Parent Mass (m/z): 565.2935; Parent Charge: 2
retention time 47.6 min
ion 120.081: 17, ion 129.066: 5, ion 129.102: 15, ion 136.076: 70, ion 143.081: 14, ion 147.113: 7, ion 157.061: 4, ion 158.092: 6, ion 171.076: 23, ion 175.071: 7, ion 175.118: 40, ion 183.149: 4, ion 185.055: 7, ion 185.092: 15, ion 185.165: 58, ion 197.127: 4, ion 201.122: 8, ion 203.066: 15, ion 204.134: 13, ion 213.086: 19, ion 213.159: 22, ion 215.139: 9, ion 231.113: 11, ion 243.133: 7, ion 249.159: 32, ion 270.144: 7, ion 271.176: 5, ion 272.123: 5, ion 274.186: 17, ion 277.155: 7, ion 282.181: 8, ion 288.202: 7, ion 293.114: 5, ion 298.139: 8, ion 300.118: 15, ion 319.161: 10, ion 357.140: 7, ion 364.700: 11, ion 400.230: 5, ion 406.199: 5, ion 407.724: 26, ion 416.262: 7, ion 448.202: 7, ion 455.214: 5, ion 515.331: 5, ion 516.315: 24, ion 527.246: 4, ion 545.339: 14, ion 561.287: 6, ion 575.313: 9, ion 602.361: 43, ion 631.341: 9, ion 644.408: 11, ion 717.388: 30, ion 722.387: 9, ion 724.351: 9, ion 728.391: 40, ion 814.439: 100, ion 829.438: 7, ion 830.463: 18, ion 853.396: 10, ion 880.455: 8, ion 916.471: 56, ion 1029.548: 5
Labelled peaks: {"143.081": "a2", "158.092": "y1-NH3", "171.076": "b2", "175.118": "y1", "271.176": "y2-NH3", "272.123": "a3", "288.202": "y2", "300.118": "b3", "357.140": "b4", "545.339": "y5", "644.408": "y6", "830.463": "y8"}
Candidates, best first:
  (+26.02)-SGEGEVSGLLR 85%
Mods: an acetaldehyde adduct on the N-terminus | Calculated mass: 1128.5775 Da | Share of listed intensity explained: 16% | Taxon: Mus musculus | Observed mass: 1128.572 Da

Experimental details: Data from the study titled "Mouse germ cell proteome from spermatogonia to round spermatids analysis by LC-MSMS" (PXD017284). The specimen is from Mus musculus. Conditions of this sample: material: male germ cells; time: round spermatids; fraction: fraction 1. Enzyme used for proteolysis: trypsin. Spectra from Q Exactive HF, fragmentation method HCD.